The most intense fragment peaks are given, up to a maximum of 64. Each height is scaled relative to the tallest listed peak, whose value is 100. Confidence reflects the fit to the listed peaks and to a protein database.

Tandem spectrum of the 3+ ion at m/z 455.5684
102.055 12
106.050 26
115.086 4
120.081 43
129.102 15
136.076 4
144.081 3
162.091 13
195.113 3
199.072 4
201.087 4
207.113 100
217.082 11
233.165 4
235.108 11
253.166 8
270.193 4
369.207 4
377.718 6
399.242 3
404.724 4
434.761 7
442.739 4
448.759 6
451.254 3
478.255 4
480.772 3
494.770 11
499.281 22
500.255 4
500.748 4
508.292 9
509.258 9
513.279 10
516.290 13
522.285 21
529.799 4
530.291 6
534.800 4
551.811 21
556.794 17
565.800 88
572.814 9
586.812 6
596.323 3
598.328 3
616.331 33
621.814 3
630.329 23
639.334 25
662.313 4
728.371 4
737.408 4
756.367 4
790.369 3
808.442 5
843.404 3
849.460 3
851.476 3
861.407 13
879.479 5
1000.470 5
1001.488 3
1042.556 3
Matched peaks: 106.050 = y1+; 662.313 = y6+; 790.369 = y7+; 861.407 = y8+; 509.258 = y9++; 639.334 = y11++; 235.108 = b2+; 494.770 = b8++; 530.291 = b9++; 630.329 = b11++; 217.082 = y2-H2O+; 843.404 = y8-H2O+; 500.255 = y9-H2O++; 500.748 = y9-NH3++; 621.814 = b11-NH3++; 207.113 = a2+; 201.087 = internal AE; 270.193 = internal LR; 102.055 = imm(E); 120.081 = imm(F)
Proposed peptide: SFLRAQERAAES
ID confidence: 0.99
Modified residues: none; Chemical formula: C57H93N19O20; Bond coverage: 9 of 11; Species: Homo sapiens; Order not shown by the fragments: E7-R8, A10-E11

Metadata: The sample was taken from Homo sapiens. Recorded for this sample: material: peripheral blood mononuclear cells; clinical group: acute myeloid leukemia; extract: HLA-bound peptides (immunoprecipitation). There was no protease digestion in this experiment. Fragmentation was done with HCD.